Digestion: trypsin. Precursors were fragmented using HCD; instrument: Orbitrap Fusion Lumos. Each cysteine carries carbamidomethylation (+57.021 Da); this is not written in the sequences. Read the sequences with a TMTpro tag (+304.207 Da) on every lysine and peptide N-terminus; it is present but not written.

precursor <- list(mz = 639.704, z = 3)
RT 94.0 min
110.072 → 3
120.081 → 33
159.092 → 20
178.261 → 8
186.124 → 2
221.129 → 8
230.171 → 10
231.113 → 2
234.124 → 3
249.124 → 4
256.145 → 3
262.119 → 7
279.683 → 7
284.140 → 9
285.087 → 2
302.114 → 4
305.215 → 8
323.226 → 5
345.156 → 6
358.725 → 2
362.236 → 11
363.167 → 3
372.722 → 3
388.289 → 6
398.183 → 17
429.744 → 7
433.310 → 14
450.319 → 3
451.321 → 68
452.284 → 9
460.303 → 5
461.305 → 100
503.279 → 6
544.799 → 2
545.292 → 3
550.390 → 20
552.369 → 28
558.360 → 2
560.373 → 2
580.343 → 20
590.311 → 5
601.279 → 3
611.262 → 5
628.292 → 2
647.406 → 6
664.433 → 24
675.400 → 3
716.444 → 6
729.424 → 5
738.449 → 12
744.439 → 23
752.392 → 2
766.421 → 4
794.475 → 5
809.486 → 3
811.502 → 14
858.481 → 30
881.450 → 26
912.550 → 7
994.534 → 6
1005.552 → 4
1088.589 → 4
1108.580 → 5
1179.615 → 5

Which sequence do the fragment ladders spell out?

Precursor (3+) at m/z 639.704: neutral mass 1916.090 Da.

From the C-terminus, the y series, with water plus one proton (19.018) as its origin:
y1 451.321: +432.303 = K(+304.21)
y2 550.390: +99.069 = V
y3 664.433: +114.043 = N
y4 811.502: +147.069 = F
y5 912.550: +101.048 = T
Last y ion to MH+: 1004.55 = residues not identified by this step

b ladder, read from the N-terminal end, beginning with a proton (1.007):
b1 362.236: +361.229 = G with the terminal +304.21
b2 461.305: +99.069 = V
b3 558.360: +97.055 = P
b4 744.439: +186.079 = W
b5 858.481: +114.042 = N
b6 1005.552: +147.071 = F

The matched peptide reads GVPWNFTFNVK and has a calculated mass of 1916.081 Da.

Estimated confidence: 99%
What each peak is:
| m/z | ion |
|---|---|
| 120.081 | Imm-F |
| 159.092 | Imm-W |
| 221.129 | internal FT-28 |
| 231.113 | internal FT-18 |
| 234.124 | internal NF-28 |
| 249.124 | internal FT |
| 256.145 | internal PW-28 |
| 262.119 | internal NF |
| 284.140 | internal PW |
| 305.215 | tag ion |
| 345.156 | internal NFT-18 |
| 362.236 | b1 |
| 363.167 | internal NFT |
| 398.183 | internal PWN |
| 433.310 | a2 |
| 451.321 | y1 |
| 461.305 | b2 |
| 550.390 | y2 |
| 558.360 | b3 |
| 647.406 | y3-17 |
| 664.433 | y3 |
| 716.444 | a4 |
| 744.439 | b4 |
| 794.475 | y4-17 |
| 811.502 | y4 |
| 858.481 | b5 |
| 912.550 | y5 |
| 1005.552 | b6 |
| 1088.589 | b7-18 |